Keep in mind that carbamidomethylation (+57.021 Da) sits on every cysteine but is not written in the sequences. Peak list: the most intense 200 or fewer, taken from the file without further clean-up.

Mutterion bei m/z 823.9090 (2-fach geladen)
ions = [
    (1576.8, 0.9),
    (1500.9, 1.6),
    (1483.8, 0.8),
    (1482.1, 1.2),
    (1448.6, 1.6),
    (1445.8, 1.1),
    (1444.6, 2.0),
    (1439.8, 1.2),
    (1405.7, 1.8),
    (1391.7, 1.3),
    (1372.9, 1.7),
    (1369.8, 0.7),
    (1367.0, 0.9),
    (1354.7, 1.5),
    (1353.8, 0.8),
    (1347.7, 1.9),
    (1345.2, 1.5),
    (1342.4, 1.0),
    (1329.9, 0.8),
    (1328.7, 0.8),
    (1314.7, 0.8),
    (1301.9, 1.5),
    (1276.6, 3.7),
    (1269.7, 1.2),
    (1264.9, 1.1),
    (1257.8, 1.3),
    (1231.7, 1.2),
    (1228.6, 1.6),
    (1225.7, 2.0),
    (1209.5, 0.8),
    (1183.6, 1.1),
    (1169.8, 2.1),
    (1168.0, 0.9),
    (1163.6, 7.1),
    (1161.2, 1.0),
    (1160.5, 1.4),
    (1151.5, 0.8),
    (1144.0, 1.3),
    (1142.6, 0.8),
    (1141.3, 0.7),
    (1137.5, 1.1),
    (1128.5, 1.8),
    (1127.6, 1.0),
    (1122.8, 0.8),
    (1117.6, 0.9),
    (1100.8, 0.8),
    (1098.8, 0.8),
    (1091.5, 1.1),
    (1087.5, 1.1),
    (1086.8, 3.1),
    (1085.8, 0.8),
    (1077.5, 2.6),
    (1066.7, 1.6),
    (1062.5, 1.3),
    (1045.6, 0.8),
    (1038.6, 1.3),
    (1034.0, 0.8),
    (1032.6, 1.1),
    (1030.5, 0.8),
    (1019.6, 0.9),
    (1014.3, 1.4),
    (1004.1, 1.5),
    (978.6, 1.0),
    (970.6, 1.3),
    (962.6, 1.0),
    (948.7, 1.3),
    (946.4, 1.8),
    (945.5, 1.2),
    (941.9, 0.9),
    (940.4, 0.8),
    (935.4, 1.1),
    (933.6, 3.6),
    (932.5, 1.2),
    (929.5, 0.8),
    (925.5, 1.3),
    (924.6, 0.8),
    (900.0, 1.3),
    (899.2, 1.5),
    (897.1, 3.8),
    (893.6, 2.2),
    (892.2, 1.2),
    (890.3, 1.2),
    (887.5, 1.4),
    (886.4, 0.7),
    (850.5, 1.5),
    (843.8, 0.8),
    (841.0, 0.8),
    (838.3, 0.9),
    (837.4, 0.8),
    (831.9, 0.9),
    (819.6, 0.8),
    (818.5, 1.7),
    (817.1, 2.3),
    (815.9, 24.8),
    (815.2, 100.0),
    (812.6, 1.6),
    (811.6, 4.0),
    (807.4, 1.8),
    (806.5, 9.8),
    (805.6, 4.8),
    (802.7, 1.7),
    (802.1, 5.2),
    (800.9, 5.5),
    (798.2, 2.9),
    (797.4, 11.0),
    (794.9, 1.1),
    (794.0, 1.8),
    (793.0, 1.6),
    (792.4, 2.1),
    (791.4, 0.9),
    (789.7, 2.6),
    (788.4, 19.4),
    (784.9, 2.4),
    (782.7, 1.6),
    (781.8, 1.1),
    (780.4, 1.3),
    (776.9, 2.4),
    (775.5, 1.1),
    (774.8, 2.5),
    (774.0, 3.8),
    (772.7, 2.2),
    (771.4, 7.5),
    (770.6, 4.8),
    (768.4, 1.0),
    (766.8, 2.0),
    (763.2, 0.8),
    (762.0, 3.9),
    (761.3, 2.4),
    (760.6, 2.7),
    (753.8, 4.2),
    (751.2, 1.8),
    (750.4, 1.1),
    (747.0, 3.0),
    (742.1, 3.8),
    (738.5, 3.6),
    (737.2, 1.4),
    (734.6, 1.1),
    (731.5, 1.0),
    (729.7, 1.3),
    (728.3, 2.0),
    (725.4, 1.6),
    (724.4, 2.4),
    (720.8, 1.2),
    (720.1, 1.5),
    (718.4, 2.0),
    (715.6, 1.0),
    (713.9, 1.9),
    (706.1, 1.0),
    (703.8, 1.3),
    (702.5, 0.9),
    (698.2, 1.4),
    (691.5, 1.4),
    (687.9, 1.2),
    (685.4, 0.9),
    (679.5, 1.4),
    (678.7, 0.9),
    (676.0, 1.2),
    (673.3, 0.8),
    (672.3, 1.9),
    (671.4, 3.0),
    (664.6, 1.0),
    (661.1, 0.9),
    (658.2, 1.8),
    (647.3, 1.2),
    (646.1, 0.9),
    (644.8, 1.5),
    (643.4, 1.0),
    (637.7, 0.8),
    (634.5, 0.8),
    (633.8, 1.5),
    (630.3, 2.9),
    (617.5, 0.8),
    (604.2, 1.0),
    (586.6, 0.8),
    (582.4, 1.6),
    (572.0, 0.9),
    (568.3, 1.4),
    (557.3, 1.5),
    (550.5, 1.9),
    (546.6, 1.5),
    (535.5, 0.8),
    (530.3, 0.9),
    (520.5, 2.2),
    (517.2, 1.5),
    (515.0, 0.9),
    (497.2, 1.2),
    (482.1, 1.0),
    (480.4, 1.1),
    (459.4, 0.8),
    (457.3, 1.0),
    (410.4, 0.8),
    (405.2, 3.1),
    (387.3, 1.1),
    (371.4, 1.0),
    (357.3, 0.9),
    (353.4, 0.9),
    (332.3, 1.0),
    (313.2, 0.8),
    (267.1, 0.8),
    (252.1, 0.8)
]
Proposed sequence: QIELTEDGKIDEEK (almost certain)
Modifications: none | Molecular formula: C69H115N17O29 | Cleavages seen: 5 of 13 | Precursor neutral mass: 1645.803 Da
Fragment annotation:
m/z 405.2: y(3)
m/z 520.5: y(4)
m/z 933.6: y(8)
m/z 1163.6: y(10)
m/z 1276.6: y(11)
m/z 811.6: b(7)-H2O
m/z 815.2: parent-H2O++
m/z 812.6: b(7)-H2O M+1

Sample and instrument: The sample was obtained from Eubacterium limosum. Anaerobic cultures harvested at OD600 0.45; cryogrinding, RIPA and urea/thiourea lysis, TCA precipitation, trypsin digestion; 2D LC (high-pH C18, 8 fractions, then low-pH C18) on Orbitrap Fusion with CID/ETD ion-trap MS2. The sample: strain: ATCC 8486; material: cells; medium: defined medium with 50 mM proline betaine; treatment: growth substrate proline betaine. The peptides result from digestion with trypsin. The experiment used Orbitrap Fusion as its mass spectrometer. MS2 resolution: low (0.5 m/z tolerance).